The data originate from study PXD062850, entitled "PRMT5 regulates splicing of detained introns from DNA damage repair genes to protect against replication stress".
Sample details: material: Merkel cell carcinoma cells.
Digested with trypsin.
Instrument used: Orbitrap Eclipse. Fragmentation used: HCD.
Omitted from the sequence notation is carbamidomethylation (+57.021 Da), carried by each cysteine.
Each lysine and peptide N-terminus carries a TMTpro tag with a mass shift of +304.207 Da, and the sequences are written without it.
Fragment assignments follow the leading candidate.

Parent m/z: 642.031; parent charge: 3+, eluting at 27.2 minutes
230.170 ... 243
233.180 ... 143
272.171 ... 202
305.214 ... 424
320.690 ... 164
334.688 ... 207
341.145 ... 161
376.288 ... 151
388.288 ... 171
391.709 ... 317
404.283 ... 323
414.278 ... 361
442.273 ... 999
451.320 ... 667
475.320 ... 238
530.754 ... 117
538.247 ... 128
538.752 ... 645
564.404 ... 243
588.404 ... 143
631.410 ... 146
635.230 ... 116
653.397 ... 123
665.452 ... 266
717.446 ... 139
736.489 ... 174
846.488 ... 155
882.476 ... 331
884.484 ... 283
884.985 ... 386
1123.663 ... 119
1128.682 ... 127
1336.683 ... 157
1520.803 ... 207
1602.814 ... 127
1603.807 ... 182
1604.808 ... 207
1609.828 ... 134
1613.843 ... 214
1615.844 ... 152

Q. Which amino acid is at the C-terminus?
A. Residue: arginine (R).

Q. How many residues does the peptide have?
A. Residues: 11.

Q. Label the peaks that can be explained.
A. 272.17 [y2], 305.21 [cleaved tag], 376.29 [a1], 404.28 [b1], 475.32 [b2], 588.40 [b3], 717.45 [b4], 846.49 [b5], 1336.68 [y8], 1520.80 [y10]

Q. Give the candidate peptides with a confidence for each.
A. VALEEMENKPR
Confidence in the match: 99%
Close rivals: none in contention

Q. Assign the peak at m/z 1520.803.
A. The ion y10 gives the peak at m/z 1520.803; it corresponds to the last 10 residues (ALEEMENKPR), charge 1+.

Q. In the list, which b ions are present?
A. b1, b2, b3, b4 and b5.